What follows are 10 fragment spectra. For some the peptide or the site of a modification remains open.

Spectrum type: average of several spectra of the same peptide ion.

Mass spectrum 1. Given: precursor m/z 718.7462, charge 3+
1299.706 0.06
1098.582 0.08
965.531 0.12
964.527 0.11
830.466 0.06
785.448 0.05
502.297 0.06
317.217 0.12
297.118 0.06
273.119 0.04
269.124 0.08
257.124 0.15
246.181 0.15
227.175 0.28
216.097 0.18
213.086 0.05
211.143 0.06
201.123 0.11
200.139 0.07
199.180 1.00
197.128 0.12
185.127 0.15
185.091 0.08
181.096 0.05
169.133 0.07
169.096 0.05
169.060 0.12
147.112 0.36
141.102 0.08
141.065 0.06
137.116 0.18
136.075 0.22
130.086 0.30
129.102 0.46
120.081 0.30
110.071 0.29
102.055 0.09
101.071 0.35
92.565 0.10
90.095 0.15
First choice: LLGQTSVDRLLQLSQGQAVK 90%
Modified residues: none
Formula: C93H164N28O30
Calculated mass: 2153.2168 Da
Peak labels: a2 199.180 | y1-H2O 129.102 | y1 147.112 | immonium Q 101.071 | y1-NH3 130.086 | b2 227.175 | internal-GQA 257.124 | y2 246.181 | y3 317.217 | y18^2+ 964.527 | y5 502.297 | y8 830.466 | internal-SQG 273.119

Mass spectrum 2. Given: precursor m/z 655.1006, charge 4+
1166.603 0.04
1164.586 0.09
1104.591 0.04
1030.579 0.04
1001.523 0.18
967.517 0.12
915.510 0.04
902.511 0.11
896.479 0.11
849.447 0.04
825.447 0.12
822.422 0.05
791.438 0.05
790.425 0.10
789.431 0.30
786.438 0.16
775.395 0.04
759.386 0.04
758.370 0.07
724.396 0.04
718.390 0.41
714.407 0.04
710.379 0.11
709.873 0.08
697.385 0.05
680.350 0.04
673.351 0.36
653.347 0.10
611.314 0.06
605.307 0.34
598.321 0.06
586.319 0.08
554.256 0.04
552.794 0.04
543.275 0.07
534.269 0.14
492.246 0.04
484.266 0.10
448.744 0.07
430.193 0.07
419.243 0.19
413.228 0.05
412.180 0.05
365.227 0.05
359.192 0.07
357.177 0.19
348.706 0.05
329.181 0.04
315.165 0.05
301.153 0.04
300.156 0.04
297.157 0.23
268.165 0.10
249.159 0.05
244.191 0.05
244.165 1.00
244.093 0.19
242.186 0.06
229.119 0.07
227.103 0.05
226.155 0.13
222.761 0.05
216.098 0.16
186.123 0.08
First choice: KVHQYLTFSVN[Deamidated]TPAQLALADMLR 90%
Modified residues: deamidation on N11
Formula: C118H189N31O34S
Calculated mass: 2616.3734 Da
Peak labels: y6 718.390 | y5 605.307 | y7 789.431 | internal-PAQ 297.157 | y3 419.243 | y4 534.269 | b12^2+ 710.379 | y8 902.511 | y7 isotope 790.425 | b3 365.227 | y7 2nd isotope 791.438 | internal-LAD 300.156 | b9^2+ 552.794 | b15-H2O^2+ 849.447 | b9 1104.591 | y9 1030.579

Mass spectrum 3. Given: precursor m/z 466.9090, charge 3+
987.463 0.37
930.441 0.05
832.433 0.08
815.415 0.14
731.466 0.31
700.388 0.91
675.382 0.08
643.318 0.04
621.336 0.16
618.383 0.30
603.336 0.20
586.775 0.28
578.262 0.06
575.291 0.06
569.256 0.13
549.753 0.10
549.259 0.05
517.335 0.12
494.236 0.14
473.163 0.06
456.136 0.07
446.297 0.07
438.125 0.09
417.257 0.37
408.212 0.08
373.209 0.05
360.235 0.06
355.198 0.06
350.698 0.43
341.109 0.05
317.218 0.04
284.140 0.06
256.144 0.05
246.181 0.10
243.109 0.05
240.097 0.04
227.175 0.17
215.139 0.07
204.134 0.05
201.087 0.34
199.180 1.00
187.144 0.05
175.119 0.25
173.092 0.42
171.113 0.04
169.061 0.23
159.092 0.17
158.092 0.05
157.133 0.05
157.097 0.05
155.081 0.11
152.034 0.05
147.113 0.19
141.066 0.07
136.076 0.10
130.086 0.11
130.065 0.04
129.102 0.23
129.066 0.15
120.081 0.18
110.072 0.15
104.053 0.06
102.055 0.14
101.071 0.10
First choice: LIGQGDDPWGGKR 99%
Modified residues: none
Formula: C61H95N19O19
Calculated mass: 1397.7052 Da
Peak labels: a2 199.180 | y6 700.388 | y6^2+ 350.698 | y4 417.257 | y9 987.463 | y11^2+ 586.775 | y1 175.119 | y5 603.336 | b2 227.175 | immonium W 159.092 | y7 815.415 | y9^2+ 494.236 | y10-NH3^2+ 549.753 | immonium Q 101.071 | y7^2+ 408.212 | y11-NH3^2+ 578.262 | internal-PW 284.140 | y3 360.235 | y8 930.441 | y10-H2O^2+ 549.259 | y1-NH3 158.092 | internal-GQG 243.109 | internal-PW-CO 256.144 | y12^2+ 643.318 | internal-IG 171.113

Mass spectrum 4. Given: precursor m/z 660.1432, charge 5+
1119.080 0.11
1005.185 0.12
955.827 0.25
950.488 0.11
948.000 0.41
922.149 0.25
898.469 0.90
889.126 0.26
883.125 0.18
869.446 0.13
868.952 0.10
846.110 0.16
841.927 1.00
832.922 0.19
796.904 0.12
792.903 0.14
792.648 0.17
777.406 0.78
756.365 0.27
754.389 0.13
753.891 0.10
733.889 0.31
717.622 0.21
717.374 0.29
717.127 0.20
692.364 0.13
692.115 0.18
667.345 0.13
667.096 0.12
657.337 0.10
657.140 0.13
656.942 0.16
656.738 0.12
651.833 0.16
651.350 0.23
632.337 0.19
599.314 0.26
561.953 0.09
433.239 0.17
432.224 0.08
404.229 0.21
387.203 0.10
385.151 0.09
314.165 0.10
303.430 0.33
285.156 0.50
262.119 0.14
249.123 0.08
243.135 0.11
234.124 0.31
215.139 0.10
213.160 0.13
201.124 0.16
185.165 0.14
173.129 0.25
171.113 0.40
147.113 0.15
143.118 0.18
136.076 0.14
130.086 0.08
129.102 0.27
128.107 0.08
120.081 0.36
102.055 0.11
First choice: LGNFTVENGKADGVVLESGGRLDVLEGHSAQK 99%
Modified residues: none
Formula: C141H230N42O49
Calculated mass: 3295.6797 Da
Peak labels: y16^2+ 841.927 | y17^2+ 898.469 | y15^2+ 777.406 | b3 285.156 | y18^2+ 948.000 | b2 171.113 | immonium F 120.081 | internal-NF-CO 234.124 | y14^2+ 733.889 | y7 756.365 | y1-H2O 129.102 | y17^3+ 599.314 | y26^3+ 889.126 | y27^3+ 922.149 | internal-TV-CO 173.129 | y28^3+ 955.827 | a4 404.229 | y16-H2O^2+ 832.922 | b6 632.337 | a2 143.118 | y4 433.239 | precursor-NH3^5+ isotope 656.942 | y25^3+ 846.110 | internal-TV 201.124 | y1 147.113 | internal-NF 262.119 | internal-VL-CO 185.165 | internal-VL 213.160 | precursor-NH3^5+ 2nd isotope 657.140 | y8 869.446 | precursor-NH3^5+ 656.738 | internal-LE 243.135 | immonium E 102.055 | y22^2+ 1119.080 | precursor-NH3^5+ 3rd isotope 657.337 | y6^2+ 314.165 | internal-LE-CO 215.139 | y1-NH3 130.086 | internal-FT 249.123 | b4 432.224

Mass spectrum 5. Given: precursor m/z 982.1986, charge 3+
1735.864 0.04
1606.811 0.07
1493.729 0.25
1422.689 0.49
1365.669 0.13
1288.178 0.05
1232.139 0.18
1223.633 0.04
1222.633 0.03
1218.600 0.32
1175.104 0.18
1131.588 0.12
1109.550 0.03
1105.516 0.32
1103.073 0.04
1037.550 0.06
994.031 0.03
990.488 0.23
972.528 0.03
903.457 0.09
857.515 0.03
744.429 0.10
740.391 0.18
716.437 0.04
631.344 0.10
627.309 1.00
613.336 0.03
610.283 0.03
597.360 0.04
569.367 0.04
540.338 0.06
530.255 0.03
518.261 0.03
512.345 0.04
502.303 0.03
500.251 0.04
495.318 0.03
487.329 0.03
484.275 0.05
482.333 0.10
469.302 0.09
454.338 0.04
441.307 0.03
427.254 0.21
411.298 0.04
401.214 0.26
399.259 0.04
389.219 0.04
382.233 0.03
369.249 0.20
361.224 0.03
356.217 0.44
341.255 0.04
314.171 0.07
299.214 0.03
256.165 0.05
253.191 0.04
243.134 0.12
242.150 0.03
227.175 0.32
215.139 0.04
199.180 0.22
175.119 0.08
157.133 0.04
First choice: LALAILSGMSAQQFVN[Deamidated]AVEREEVGALVK 60%
Peak labels: b4 369.249 | y23^2+ 1232.139 | b5 482.333 | a2 157.133 | y3-H2O 341.255 | a5 454.338 | y6-NH3 569.367 | y23-NH3^2+ 1223.633 | y5 487.329

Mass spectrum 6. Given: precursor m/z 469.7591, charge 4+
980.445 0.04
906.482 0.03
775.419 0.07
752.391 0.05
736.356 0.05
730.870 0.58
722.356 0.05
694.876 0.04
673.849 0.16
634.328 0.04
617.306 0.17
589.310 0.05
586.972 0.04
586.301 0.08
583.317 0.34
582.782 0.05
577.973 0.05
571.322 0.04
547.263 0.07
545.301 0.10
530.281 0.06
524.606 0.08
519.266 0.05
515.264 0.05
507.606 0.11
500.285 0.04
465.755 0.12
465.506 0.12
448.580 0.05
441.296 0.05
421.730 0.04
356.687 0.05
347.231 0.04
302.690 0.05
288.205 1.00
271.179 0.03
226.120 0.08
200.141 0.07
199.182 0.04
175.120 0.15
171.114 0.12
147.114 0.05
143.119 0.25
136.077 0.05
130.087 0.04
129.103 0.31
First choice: KNLPRPNVDRDAPDIR 99%
Modified residues: none
Formula: C79H134N28O25
Calculated mass: 1875.0075 Da
Peak labels: y2 288.205 | y15^3+ 583.317 | y1 175.120 | precursor-NH3^4+ 465.506 | precursor-NH3^4+ isotope 465.755 | y13^3+ 507.606 | y14^3+ 545.301 | b2-NH3 226.120 | b14^3+ 530.281 | y13-NH3^2+ 752.391 | y11^2+ 634.328 | y5 571.322 | y4 500.285 | y7^2+ 421.730 | y2-NH3 271.179

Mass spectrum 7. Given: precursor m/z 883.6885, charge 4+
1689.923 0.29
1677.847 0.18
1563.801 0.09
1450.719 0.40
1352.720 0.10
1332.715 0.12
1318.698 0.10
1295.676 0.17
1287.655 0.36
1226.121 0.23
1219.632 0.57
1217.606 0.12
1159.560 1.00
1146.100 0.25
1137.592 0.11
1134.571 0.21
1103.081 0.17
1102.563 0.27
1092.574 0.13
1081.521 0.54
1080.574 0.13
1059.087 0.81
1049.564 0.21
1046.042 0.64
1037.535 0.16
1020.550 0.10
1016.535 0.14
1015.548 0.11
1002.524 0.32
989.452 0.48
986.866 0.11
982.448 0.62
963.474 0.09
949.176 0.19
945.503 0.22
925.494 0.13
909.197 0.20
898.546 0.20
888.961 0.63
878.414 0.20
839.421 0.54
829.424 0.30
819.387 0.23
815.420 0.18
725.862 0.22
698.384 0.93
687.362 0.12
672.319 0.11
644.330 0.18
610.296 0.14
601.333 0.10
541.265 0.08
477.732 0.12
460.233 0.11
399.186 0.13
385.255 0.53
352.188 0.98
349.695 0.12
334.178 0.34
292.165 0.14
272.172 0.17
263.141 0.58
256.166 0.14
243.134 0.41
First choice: LEADKDFYVC[Carbamidomethyl]SLSNLVNIYKGLC[Carbamidomethyl]MPTDLPR 99%
Modified residues: carbamidomethylation on C10 and carbamidomethylation on C23
Formula: C156H247N39O48S3
Calculated mass: 3530.7248 Da
Peak labels: y10 1159.560 | y6 698.384 | y18^2+ 1046.042 | y15^2+ 888.961 | b8 982.448 | internal-YV 263.141 | y14^2+ 839.421 | b9 1081.521 | y3 385.255 | y8 989.452 | b2 243.134 | y12 1450.719 | y11 1287.655 | y17^2+ 1002.524 | y7 829.424 | y20^2+ 1146.100 | b7 819.387 | y21^2+ 1226.121 | y16^2+ 945.503 | y12^2+ 725.862 | b15^2+ 878.414 | y11^2+ 644.330 | y14 1677.847 | y2 272.172 | y18-NH3^2+ 1037.535 | y5-H2O^2+ 292.165 | y6^2+ 349.695 | y21-NH3^2+ 1217.606 | y20-NH3^2+ 1137.592 | b6 672.319 | y5 601.333 | y13 1563.801 | b9^2+ 541.265

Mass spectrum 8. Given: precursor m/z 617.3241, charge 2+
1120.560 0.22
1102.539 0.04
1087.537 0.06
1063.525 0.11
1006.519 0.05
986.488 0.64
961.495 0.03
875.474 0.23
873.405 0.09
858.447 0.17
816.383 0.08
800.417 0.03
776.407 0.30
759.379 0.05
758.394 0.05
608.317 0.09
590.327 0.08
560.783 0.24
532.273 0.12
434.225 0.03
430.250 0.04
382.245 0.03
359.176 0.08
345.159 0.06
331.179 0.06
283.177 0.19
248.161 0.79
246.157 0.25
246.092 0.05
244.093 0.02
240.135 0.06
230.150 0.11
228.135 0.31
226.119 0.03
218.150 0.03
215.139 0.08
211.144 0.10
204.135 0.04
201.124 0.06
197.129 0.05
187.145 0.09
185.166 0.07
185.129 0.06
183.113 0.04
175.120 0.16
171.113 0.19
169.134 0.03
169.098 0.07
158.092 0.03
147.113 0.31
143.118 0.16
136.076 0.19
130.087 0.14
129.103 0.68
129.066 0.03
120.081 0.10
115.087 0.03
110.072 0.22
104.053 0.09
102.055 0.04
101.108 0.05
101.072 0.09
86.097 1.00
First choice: LGGMVWRADTK 99%
Modified residues: none
Formula: C54H88N16O15S
Calculated mass: 1232.6336 Da
Peak labels: immonium L/I 86.097 | y2 248.161 | y1-H2O 129.103 | b9 986.488 | y1 147.113 | b3 228.135 | y6 776.407 | y10^2+ 560.783 | y7 875.474 | y10 1120.560 | b2 171.113 | y7-NH3 858.447 | a2 143.118 | y1-NH3 130.087 | y9^2+ 532.273 | y2-H2O 230.150 | precursor-H2O^2+ 608.317 | immonium M 104.053 | y5 590.327 | b4 359.176 | a4 331.179 | internal-GGMV 345.159 | b10 1087.537 | y6-H2O 758.394 | y6-NH3 759.379 | internal-GGM 246.092 | immonium K 101.108 | y8 1006.519 | y10-H2O 1102.539 | b7 800.417 | y4 434.225

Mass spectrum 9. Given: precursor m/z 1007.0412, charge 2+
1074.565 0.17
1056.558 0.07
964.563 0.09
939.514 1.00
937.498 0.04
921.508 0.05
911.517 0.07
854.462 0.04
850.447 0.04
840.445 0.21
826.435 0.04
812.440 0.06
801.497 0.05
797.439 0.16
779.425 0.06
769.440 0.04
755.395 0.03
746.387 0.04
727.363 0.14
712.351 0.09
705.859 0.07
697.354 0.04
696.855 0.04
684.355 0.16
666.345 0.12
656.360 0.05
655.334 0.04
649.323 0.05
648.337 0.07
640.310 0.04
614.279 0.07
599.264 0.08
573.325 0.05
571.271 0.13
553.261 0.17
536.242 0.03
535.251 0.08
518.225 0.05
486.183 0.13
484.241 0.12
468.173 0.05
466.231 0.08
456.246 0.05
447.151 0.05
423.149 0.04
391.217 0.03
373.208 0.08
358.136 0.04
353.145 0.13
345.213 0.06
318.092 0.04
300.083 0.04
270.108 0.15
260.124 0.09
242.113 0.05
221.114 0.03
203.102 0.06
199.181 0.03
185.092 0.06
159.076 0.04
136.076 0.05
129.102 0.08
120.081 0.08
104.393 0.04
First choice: KPSDADILVPGDTISLIGTT 90%
Modified residues: none
Formula: C88H149N21O32
Calculated mass: 2012.0678 Da
Peak labels: b9 939.514 | b8 840.445 | y11 1074.565 | internal-PGD 270.108 | b7 727.363 | internal-PGDTIS 571.271 | internal-PSDAD 486.183 | internal-PGDTI 484.241 | y3-H2O 260.124 | y4-H2O 373.208 | internal-PSDADI 599.264 | y11-H2O 1056.558 | a9 911.517 | b6 614.279 | y2-H2O 203.102 | a8 812.440 | b9-H2O 921.508 | y6-H2O 573.325 | b13^2+ 655.334 | b15-H2O^2+ 746.387 | b15^2+ 755.395 | y2 221.114 | y4 391.217

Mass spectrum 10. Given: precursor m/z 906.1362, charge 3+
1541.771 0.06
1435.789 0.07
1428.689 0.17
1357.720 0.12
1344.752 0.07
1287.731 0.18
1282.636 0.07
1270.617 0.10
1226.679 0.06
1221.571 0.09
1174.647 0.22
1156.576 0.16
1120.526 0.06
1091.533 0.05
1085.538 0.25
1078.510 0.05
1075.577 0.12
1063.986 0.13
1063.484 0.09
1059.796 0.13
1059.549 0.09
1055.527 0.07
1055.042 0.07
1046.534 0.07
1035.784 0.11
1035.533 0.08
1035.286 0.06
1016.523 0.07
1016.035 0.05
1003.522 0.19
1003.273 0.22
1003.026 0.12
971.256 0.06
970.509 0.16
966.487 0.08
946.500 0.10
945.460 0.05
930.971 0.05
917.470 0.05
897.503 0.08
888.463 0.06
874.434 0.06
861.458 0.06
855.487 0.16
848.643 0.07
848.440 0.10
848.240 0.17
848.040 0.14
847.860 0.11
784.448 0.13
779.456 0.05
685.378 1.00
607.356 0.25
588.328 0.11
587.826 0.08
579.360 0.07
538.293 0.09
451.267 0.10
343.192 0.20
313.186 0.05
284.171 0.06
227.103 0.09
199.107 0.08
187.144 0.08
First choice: LKDLHPELEVIGTN[Deamidated]ADDAVPHYLR 99%
Modified residues: deamidation on N14
Formula: C121H190N32O39
Calculated mass: 2715.3868 Da
Peak labels: y5 685.378 | b5 607.356 | y9 1085.538 | b10 1174.647 | y5^2+ 343.192 | b11 1287.731 | y8 970.509 | y7 855.487 | y10 1156.576 | y6 784.448 | b9 1075.577 | y4 588.328 | y3 451.267 | internal-PE 227.103 | b9^2+ 538.293 | internal-PE-CO 199.107 | b10^2+ 587.826 | y19^2+ 1055.527 | a5 579.360 | b19^2+ 1016.523 | b12 1344.752

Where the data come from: Sample origin: Escherichia coli. Fragmentation mode: HCD.